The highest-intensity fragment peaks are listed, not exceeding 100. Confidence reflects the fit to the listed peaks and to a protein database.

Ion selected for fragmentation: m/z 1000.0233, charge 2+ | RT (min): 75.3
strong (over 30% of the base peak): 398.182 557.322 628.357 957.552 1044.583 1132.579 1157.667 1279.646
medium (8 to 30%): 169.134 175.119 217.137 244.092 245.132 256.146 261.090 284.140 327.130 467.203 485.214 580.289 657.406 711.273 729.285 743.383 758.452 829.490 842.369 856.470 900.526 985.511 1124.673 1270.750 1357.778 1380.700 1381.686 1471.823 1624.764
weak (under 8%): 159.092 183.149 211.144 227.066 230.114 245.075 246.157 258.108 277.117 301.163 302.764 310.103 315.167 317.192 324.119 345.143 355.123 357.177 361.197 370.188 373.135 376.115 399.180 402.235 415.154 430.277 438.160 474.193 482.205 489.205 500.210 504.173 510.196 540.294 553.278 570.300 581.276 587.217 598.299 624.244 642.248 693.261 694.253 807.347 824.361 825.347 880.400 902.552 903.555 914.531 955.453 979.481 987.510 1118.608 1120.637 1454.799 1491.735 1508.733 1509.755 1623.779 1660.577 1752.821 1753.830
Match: EDPWNSIISGAATGGILAAR
Assignment confidence: fairly high
Other contenders: none found
Formula: C87H139N25O29
Calculated mass: 1998.0171 Da
Error: +7.5 ppm
Backbone bonds with an ion: 15 of 19
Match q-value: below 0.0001
Neutral mass: 1998.032 Da
Residues whose order the peaks leave open: E1-D2, P3-W4, G14-I16
Peaks accounted for: 159.092 is W immonium | 175.119 is y1 | 227.066 is b2-H2O | 230.114 is ATG internal | 245.075 is b2 | 246.157 is y2 | 256.146 is PW-CO internal | 284.140 is PW internal | 315.167 is NSI internal | 317.192 is y3 | 324.119 is b3-H2O | 398.182 is PWN internal | 430.277 is y4 | 485.214 is PWNS internal | 510.196 is b4-H2O | 598.299 is PWNSI internal | 624.244 is b5-H2O | 642.248 is b5 | 657.406 is y7 | 711.273 is b6-H2O | 729.285 is b6 | 758.452 is y8 | 824.361 is b7-H2O | 825.347 is b7-NH3 | 829.490 is y9 | 842.369 is b7 | 900.526 is y10 | 955.453 is b8 | 957.552 is y11 | 1044.583 is y12 | 1157.667 is y13 | 1270.750 is y14 | 1357.778 is y15 | 1454.799 is y16-NH3 | 1471.823 is y16
Likely also present: IMEDQTFFELDAPVWR (2+, m/z 998.98): 245.132 is b2 | 361.197 is y2 | 489.205 is b4 | 557.322 is y4 | 628.357 is y5 | 743.383 is y6 | 856.470 is y7 | 985.511 is y8 | 1132.579 is y9 | 1279.646 is y10 | 1380.700 is y11 | 1623.779 is y13 | 1752.821 is y14

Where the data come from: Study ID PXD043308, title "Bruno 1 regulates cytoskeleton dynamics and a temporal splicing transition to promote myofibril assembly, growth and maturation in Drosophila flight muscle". In terms of species, the sample is from Drosophila melanogaster. Sample details: material: flight muscle. Cleaved with trypsin. Note that the data were acquired on Q Exactive HF with HCD fragmentation.